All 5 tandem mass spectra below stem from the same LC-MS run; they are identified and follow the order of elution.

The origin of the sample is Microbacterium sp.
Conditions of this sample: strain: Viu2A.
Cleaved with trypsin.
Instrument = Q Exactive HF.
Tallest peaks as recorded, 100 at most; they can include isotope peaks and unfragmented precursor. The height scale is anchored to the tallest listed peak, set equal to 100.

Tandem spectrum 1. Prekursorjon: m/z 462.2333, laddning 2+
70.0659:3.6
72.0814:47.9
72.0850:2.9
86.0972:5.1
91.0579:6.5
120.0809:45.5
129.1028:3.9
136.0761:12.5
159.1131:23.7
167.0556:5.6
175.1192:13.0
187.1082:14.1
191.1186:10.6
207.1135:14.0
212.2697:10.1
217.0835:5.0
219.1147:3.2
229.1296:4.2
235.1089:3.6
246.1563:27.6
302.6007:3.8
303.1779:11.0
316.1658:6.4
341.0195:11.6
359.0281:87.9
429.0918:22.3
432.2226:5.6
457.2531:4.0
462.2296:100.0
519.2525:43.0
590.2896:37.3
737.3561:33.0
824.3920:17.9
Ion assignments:
y1+ +R	175.1192
y3+ +AG	303.1779
y4+ +E	432.2226
y5+ +S	519.2525
y6+ +A	590.2896
y7+ +F	737.3561
y8+ +S	824.3920
b2+ +VS	187.1082
b3-H2O+	316.1658
a2+	159.1131
precursor++	462.2296
int FA-CO	191.1186
int SF-CO	207.1135
int SE	217.0835
int FA	219.1147
int SF	235.1089
Imm-V	72.0814
Imm-F	120.0809
Top hit: VSFASEAGR
Estimated probability: 99%
Runners-up: n/a
Modified residues: none; Chemical formula: C39H62N12O14; Calculated monoisotopic mass: 922.4508 Da; Explained intensity: 67%

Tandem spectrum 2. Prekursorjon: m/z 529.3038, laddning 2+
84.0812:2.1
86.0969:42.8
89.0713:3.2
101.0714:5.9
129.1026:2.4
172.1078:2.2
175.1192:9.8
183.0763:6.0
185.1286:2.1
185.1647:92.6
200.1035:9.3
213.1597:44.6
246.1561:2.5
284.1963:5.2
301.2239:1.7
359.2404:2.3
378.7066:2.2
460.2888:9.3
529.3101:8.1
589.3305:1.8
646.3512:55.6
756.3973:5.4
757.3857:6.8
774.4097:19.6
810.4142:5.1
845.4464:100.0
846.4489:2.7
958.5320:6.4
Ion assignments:
y1+ +R	175.1192
y2+ +A	246.1561
y3+ +L	359.2404
y4+ +T	460.2888
y5+ +E	589.3305
y6+ +G	646.3512
y7+ +Q	774.4097
y8+ +A	845.4464
y9+ +I	958.5320
b2+ +VI	213.1597
b3+ +A	284.1963
y7-H2O+	756.3973
y7-NH3+	757.3857
y7-H2O++	378.7066
a2+	185.1647
int AQ-CO	172.1078
int IA	185.1286
int AQ	200.1035
Imm-L/I	86.0969
Imm-Q	101.0714
y8+ M+1	846.4489
Top hit: VIAQGETLAR
Estimated probability: 99%
Runners-up: n/a
Modified residues: none; Chemical formula: C45H80N14O15; Calculated monoisotopic mass: 1056.5928 Da; Explained intensity: 94%

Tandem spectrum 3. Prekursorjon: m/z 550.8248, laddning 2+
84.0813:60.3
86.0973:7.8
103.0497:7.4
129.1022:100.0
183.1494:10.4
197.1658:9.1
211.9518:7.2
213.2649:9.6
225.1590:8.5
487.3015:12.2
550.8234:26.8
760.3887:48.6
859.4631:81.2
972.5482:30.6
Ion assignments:
y4+	487.3015
y7+ +GTD	760.3887
y8+ +V	859.4631
y9+ +L	972.5482
b2-NH3+	225.1590
precursor++	550.8234
Imm-K-NH3	84.0813
Imm-L/I	86.0973
Top hit: KLVGTDALQR
Estimated probability: 90%
Runners-up: n/a
Modified residues: none; Chemical formula: C47H85N15O15; Calculated monoisotopic mass: 1099.6350 Da; Explained intensity: 66%

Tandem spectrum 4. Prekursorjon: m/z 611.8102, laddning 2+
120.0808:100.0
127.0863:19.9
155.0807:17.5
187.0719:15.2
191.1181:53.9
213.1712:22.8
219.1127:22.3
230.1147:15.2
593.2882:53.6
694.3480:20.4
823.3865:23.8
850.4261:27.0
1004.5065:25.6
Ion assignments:
y5+	593.2882
y8+ +ASV	850.4261
y10+ +GP	1004.5065
b2+ +FA	219.1127
a2+	191.1181
int GP-CO	127.0863
int GP	155.0807
Imm-F	120.0808
Top hit: FAGPASVGPYEK
Estimated probability: 90%
Runners-up: n/a
Modified residues: none; Chemical formula: C57H83N13O17; Calculated monoisotopic mass: 1221.6030 Da; Explained intensity: 77%

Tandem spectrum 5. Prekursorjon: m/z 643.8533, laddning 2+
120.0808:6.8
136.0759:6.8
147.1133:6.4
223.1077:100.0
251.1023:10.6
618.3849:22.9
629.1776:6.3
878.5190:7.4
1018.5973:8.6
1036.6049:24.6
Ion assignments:
y1+ +K	147.1133
y6+	618.3849
y10+	1036.6049
b2+ +SY	251.1023
y10-H2O+	1018.5973
a2+	223.1077
Imm-F	120.0808
Imm-Y	136.0759
Top hit: SYGTFLSGTLIK
Estimated probability: 90%
Runners-up: n/a
Modified residues: none; Chemical formula: C60H95N13O18; Calculated monoisotopic mass: 1285.6918 Da; Explained intensity: 93%